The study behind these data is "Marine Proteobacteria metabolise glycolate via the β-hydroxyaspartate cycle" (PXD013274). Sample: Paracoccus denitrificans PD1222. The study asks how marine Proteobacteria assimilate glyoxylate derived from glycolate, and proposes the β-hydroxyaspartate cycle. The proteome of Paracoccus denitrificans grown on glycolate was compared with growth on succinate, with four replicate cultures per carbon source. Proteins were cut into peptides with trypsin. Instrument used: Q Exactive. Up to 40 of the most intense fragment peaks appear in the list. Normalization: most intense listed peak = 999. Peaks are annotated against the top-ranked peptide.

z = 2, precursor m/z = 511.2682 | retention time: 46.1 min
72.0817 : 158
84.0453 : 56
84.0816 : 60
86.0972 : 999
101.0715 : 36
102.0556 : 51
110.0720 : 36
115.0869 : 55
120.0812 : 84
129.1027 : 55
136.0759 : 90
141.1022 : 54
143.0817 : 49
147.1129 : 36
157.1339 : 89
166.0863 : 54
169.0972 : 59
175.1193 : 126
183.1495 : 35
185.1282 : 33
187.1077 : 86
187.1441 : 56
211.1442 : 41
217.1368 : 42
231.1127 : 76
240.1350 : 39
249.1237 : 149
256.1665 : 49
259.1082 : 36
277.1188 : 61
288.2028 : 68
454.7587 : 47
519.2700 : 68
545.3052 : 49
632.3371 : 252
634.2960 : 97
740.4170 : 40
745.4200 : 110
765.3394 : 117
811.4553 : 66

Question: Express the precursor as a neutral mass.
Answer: Multiplying (m/z − 1.00728) by 2 gives a neutral mass of 1020.522 Da.

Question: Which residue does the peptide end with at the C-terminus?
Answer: Arginine, symbol R.

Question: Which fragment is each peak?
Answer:
175.1193  y1
288.2028  y2
545.3052  y4
632.3371  y5
745.4200  y6
277.1188  b2
259.1082  b2-H2O
102.0556  a1
249.1237  a2
84.0453  imm E-H2O
86.0972  imm L/I
101.0715  imm Q
120.0812  imm F

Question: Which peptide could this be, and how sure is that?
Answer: EFISQELR (very high)
Likely interfering peptide: AAIMDIC[+57.0215]AR (2+), giving b2 143.0817, b3 256.1665, y4 519.2700, y5 634.2960, y6 765.3394